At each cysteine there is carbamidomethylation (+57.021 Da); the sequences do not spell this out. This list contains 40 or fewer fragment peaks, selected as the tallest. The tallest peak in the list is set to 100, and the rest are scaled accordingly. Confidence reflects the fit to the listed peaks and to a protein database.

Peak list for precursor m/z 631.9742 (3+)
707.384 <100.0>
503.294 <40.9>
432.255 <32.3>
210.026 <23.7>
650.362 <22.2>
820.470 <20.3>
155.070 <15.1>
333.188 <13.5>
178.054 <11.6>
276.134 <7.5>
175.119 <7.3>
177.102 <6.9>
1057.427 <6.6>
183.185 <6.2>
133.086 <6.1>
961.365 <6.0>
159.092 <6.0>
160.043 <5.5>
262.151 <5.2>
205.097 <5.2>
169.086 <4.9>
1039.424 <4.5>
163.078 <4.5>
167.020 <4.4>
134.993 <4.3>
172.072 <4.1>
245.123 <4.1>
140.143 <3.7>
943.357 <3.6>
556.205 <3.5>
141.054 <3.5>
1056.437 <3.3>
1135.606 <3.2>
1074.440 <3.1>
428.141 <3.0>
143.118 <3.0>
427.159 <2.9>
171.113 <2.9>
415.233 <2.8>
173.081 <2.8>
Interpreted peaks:
- y1 +R, 175.119
- y2 +S, 262.151
- y3 +A, 333.188
- y4 +V, 432.255
- y5 +A, 503.294
- y6 +F, 650.362
- y7 +G, 707.384
- y8 +L, 820.470
- y11 +SDL, 1135.606
- b2 +GN, 172.072
- b9, 961.365
- b10 +L, 1074.440
- y4-NH3, 415.233
- b5-H2O, 427.159
- b5-NH3, 428.141
- b6-NH3, 556.205
- b9-H2O, 943.357
- b10-H2O, 1056.437
- b10-NH3, 1057.427
- a3, 245.123
- int(LG-CO), 143.118
- int(LG), 171.113
- int(GF-CO), 177.102
- int(GF), 205.097
- int(GFA), 276.134
- W immonium, 159.092
Ranking: {"GNTGDQWSDLLGFAVASR": "99%"}
PTMs: none; Molecular formula: C82H124N24O28; Calculated monoisotopic mass: 1892.9017 Da; Precursor mass error: -0.5 ppm; Bonds covered: 11 of 17; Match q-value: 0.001; Precursor neutral mass: 1892.901 Da; Specificity: one end was not made by the enzyme

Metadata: Species: Arabidopsis thaliana. Sample details: strain: Col-0; material: seedlings; time: 2 weeks old. Digestion enzyme: trypsin. Mass spectrometer Q Exactive, fragmentation HCD.